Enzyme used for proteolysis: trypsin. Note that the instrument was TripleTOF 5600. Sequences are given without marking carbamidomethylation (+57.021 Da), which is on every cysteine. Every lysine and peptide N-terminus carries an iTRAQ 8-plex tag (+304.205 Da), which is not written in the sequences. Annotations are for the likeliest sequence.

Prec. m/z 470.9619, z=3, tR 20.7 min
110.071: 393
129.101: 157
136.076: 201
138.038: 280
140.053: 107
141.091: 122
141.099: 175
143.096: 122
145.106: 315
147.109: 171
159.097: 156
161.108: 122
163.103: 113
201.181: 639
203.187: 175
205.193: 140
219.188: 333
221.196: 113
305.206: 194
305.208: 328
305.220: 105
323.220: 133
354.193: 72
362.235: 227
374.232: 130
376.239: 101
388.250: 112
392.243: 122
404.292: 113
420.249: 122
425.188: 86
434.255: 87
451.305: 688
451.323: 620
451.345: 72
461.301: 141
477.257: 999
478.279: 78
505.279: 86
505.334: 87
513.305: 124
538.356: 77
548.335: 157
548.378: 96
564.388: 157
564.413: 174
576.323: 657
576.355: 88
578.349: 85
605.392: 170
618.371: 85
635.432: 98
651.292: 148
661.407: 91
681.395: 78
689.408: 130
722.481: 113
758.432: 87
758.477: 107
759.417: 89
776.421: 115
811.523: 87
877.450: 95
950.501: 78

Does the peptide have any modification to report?
No modification to report.

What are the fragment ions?
451.323 → y1+
564.413 → y2+
635.432 → y3+
722.481 → y4+
362.235 → b1+
477.257 → b2+
576.323 → b3+
689.408 → b4+
758.432 → b5-H2O+
548.335 → a3+

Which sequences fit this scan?
GDVLSAIK
Estimated probability: 0.99

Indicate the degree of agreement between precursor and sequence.
Since the calculated m/z is 470.9641, the error works out to -4.6 ppm.

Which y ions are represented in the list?
y1, y2, y3 and y4.

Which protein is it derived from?
Acetyltransferase component of pyruvate dehydrogenase complex (Ahy_B09g098673, A0A444XRV9), residues 356 to 363; it is shared, with other genes numbering 1.